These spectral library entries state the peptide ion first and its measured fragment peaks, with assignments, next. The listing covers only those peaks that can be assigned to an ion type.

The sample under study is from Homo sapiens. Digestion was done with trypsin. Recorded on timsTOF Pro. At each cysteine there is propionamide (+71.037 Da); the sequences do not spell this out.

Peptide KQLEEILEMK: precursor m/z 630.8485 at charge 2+
mz:389.188 ab:39 = y3-H2O
mz:427.750 ab:36 = b7++
mz:520.278 ab:38 = y4
mz:622.337 ab:45 = parent-NH3++
mz:741.417 ab:64 = b6
mz:762.404 ab:62 = y6
mz:854.489 ab:45 = b7
mz:891.451 ab:98 = y7
mz:983.539 ab:52 = b8
mz:1004.529 ab:100 = y8
mz:1132.587 ab:92 = y9
Conf.: almost certain, 99%

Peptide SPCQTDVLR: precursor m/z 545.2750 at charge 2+
mz:359.138 ab:7 = b3
mz:387.274 ab:24 = y3
mz:487.197 ab:11 = b4
mz:493.242 ab:20 = y8-NH3++
mz:501.759 ab:49 = y8++
mz:502.304 ab:8 = y4
mz:536.266 ab:11 = parent-H2O++
mz:536.751 ab:7 = parent-NH3++
mz:603.346 ab:66 = y5
mz:713.392 ab:7 = y6-H2O
mz:714.379 ab:16 = y6-NH3
mz:731.402 ab:85 = y6
mz:905.450 ab:100 = y7
Conf.: almost certain, 99%

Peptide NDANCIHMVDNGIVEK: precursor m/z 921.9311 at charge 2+
mz:258.145 ab:13 = y2-H2O
mz:375.226 ab:55 = y3
mz:415.160 ab:29 = b4
mz:527.326 ab:14 = y5-H2O
mz:589.209 ab:28 = b5
mz:659.373 ab:85 = y6
mz:678.282 ab:12 = b12++
mz:714.854 ab:15 = y12++
mz:774.409 ab:65 = y7
mz:807.392 ab:67 = y14++
mz:811.348 ab:36 = a7
mz:839.350 ab:45 = b7
mz:848.880 ab:16 = b15++
mz:913.417 ab:59 = parent-NH3++
mz:1004.508 ab:26 = y9
mz:1069.452 ab:31 = b9
mz:1141.568 ab:100 = y10
mz:1184.482 ab:32 = b10
Conf.: almost certain, 99%

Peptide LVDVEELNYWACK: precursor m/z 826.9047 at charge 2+
mz:321.160 ab:25 = y2
mz:328.188 ab:100 = b3
mz:344.147 ab:32 = int(DVE)
mz:392.197 ab:52 = y3
mz:399.261 ab:55 = a4
mz:427.260 ab:32 = b4
mz:556.296 ab:23 = b5
mz:578.280 ab:79 = y4
mz:685.344 ab:12 = b6
mz:741.342 ab:45 = y5
mz:798.426 ab:16 = b7
mz:855.385 ab:68 = y6
mz:968.463 ab:46 = y7
mz:1097.505 ab:76 = y8
mz:1226.548 ab:82 = y9
mz:1325.618 ab:22 = y10
mz:1326.626 ab:28 = y10 isotope
mz:1440.646 ab:44 = y11
Conf.: almost certain, 99%